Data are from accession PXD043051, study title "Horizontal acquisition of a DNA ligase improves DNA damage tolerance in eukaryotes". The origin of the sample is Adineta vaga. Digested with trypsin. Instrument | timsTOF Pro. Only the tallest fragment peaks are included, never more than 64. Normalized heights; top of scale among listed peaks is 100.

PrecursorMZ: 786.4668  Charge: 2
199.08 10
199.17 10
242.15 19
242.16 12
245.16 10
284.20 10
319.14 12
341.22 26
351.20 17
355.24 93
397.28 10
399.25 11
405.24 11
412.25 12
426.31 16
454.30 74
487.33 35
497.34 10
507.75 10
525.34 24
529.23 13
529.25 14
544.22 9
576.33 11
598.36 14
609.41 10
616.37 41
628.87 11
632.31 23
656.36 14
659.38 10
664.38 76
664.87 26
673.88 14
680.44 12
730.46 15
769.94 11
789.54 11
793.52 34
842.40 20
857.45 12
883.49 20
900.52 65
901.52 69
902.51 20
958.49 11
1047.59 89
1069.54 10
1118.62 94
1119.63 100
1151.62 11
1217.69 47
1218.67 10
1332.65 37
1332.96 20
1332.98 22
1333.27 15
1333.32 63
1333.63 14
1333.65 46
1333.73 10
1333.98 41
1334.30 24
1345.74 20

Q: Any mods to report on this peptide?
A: No.

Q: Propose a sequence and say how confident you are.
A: IIQVAFNGLENILK, probability 99%

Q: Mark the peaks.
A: 242.15 = internal-IQ; 319.14 = internal-FNG; 341.22 = internal-IQV; 355.24 = b3; 426.31 = a4; 454.30 = b4; 487.33 = y4; 497.34 = a5; 525.34 = b5; 598.36 = y5-H2O; 616.37 = y5; 664.38 = y12-H2O^2; 664.87 = y12-NH3^2; 883.49 = y8-NH3; 900.52 = y8; 901.52 = y8 13C; 1047.59 = y9; 1118.62 = y10; 1119.63 = y10 13C; 1217.69 = y11; 1345.74 = y12